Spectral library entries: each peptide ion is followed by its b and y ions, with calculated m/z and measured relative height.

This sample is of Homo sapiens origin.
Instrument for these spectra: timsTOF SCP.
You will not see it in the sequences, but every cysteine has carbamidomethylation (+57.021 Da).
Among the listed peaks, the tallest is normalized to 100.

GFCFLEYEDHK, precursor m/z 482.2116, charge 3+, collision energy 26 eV
{284.172, 61} = y2
{365.128, 37} = b3
{399.199, 66} = y3
{467.219, 75} = y7^2+
{512.196, 52} = b4
{528.241, 83} = y4
{620.769, 70} = y9^2+
{691.305, 100} = y5
{694.303, 32} = y10^2+
{820.347, 37} = y6
{917.386, 49} = b7
{933.431, 91} = y7

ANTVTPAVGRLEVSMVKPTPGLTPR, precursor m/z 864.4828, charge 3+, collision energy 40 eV
{287.135, 21} = b3
{419.743, 99} = y8^2+
{483.790, 59} = y9^2+
{487.251, 24} = b5
{533.324, 100} = y10^2+
{598.845, 43} = y11^2+
{640.378, 60} = y6
{698.383, 66} = b14^2+
{754.409, 57} = b8
{756.416, 48} = y14^2+
{813.438, 58} = b16^2+
{838.478, 62} = y8
{966.573, 34} = y9
{1053.099, 32} = y20^2+

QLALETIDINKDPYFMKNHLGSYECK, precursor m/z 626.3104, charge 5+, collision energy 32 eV
{242.150, 63} = b2
{307.143, 75} = y2
{313.187, 69} = b3
{426.271, 52} = b4
{428.697, 67} = y7^2+
{436.186, 87} = y3
{497.227, 68} = y8^2+
{554.248, 26} = y9^2+
{555.314, 23} = b5
{599.249, 100} = y4
{618.296, 40} = y10^2+
{620.351, 77} = b11^2+
{656.361, 65} = b6
{686.281, 69} = y5
{726.391, 96} = b13^2+
{743.303, 56} = y6
{757.350, 46} = y12^2+
{838.882, 41} = y13^2+
{856.387, 66} = y7
{884.472, 61} = b8
{887.408, 40} = y14^2+
{944.921, 60} = y15^2+
{993.446, 64} = y8
{997.556, 55} = b9
{1107.489, 68} = y9
{1122.532, 32} = y18^2+
{1366.624, 55} = y11

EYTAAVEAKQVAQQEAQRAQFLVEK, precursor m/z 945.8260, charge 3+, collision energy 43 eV
{293.113, 100} = b2
{394.161, 52} = b3
{465.198, 59} = b4
{488.308, 26} = y4
{536.235, 66} = b5
{635.304, 67} = b6
{764.346, 62} = b7
{1101.087, 43} = y19^2+
{1189.669, 26} = y10
{1272.182, 10} = y23^2+

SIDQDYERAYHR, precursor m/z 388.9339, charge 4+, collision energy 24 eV
{273.643, 100} = y4^2+
{312.178, 85} = y2
{351.693, 61} = y5^2+
{416.215, 74} = y6^2+
{475.241, 61} = y3
{497.746, 66} = y7^2+
{546.278, 74} = y4
{555.260, 15} = y8^2+
{676.803, 62} = y10^2+

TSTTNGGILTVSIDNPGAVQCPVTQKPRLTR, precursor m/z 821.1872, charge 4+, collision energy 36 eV
{290.135, 38} = b3
{391.182, 35} = b4
{500.307, 54} = y8^2+
{505.225, 17} = b5
{562.247, 36} = b6
{598.367, 67} = y10^2+
{619.268, 84} = b7
{642.405, 57} = y5
{678.382, 82} = y11^2+
{732.352, 25} = b8
{742.412, 65} = y12^2+
{791.946, 56} = y13^2+
{827.464, 20} = y14^2+
{845.436, 14} = b9
{855.975, 99} = y15^2+
{898.558, 13} = y7
{904.502, 61} = y16^2+
{946.484, 7} = b10
{961.523, 100} = y17^2+
{1019.037, 28} = y18^2+
{1045.552, 12} = b11
{1075.579, 65} = y19^2+
{1098.674, 18} = y9
{1119.095, 52} = y20^2+
{1132.584, 18} = b12
{1168.629, 14} = y21^2+
{1219.153, 44} = y22^2+
{1355.758, 23} = y11

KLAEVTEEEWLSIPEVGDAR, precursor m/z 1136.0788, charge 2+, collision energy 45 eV
{246.156, 19} = y2
{418.204, 22} = y4
{442.266, 17} = b4
{517.273, 23} = y5
{541.334, 31} = b5
{642.382, 24} = b6
{646.315, 25} = y6
{743.368, 100} = y7
{771.425, 11} = b7
{856.452, 15} = y8
{900.467, 21} = b8
{943.484, 33} = y9
{1029.510, 18} = b9
{1056.568, 19} = y10
{1328.673, 5} = b11

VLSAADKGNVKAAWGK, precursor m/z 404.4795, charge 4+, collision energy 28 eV
{300.192, 51} = b3
{380.229, 80} = y7^2+
{390.214, 98} = y3
{461.251, 24} = y4
{465.761, 63} = y9^2+
{529.809, 100} = y10^2+
{532.288, 67} = y5
{557.293, 26} = b6
{660.383, 41} = y6
{930.516, 36} = y9
{1058.611, 40} = y10

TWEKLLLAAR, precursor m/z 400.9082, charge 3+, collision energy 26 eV
{246.156, 46} = y2
{288.134, 40} = b2
{317.193, 41} = y3
{417.177, 13} = b3
{430.277, 82} = y4
{543.361, 53} = y5
{545.272, 18} = b4
{656.445, 100} = y6
{658.356, 38} = b5
{771.440, 44} = b6
{784.540, 30} = y7

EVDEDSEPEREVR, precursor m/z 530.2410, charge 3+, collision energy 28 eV
{274.187, 30} = y2
{344.690, 58} = y5^2+
{393.217, 80} = y6^2+
{403.230, 19} = y3
{457.738, 93} = y7^2+
{501.254, 87} = y8^2+
{558.768, 49} = y9^2+
{559.331, 24} = y4
{623.289, 26} = y10^2+
{680.802, 100} = y11^2+
{688.374, 16} = y5
{730.337, 47} = y12^2+
{785.426, 24} = y6
{914.469, 19} = y7

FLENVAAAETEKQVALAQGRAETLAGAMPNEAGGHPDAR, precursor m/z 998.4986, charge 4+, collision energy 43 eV
{246.156, 100} = y2
{261.160, 56} = b2
{390.202, 32} = b3
{455.212, 61} = y9^2+
{458.236, 46} = y4
{512.234, 17} = y10^2+
{560.760, 45} = y11^2+
{603.314, 46} = b5
{652.316, 15} = y6
{652.330, 26} = b12^2+
{674.351, 29} = b6
{690.310, 36} = y14^2+
{709.338, 47} = y7
{716.359, 23} = b13^2+
{725.828, 6} = y15^2+
{745.388, 28} = b7
{780.375, 40} = y8
{801.412, 38} = b15^2+
{816.425, 31} = b8
{909.417, 9} = y9
{1023.460, 45} = y10
{1099.582, 22} = b21^2+
{1120.513, 19} = y11

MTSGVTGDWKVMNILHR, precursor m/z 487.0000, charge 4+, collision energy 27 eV
{312.178, 44} = y2
{425.262, 67} = y3
{476.217, 46} = b5
{505.800, 71} = y8^2+
{538.346, 96} = y4
{652.389, 79} = y5
{704.323, 39} = b13^2+
{882.498, 100} = y7
{1311.699, 67} = y10

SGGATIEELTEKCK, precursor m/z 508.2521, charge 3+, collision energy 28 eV
{202.082, 49} = b3
{307.143, 60} = y2
{374.167, 63} = b5
{389.710, 83} = y6^2+
{435.238, 47} = y3
{454.231, 46} = y7^2+
{518.753, 77} = y8^2+
{564.281, 100} = y4
{575.295, 87} = y9^2+
{616.294, 66} = b7
{625.818, 69} = y10^2+
{661.337, 64} = y11^2+
{665.329, 43} = y5
{689.848, 38} = y12^2+
{718.359, 84} = y13^2+
{778.413, 70} = y6
{907.455, 29} = y7
{1036.498, 49} = y8
{1250.630, 28} = y10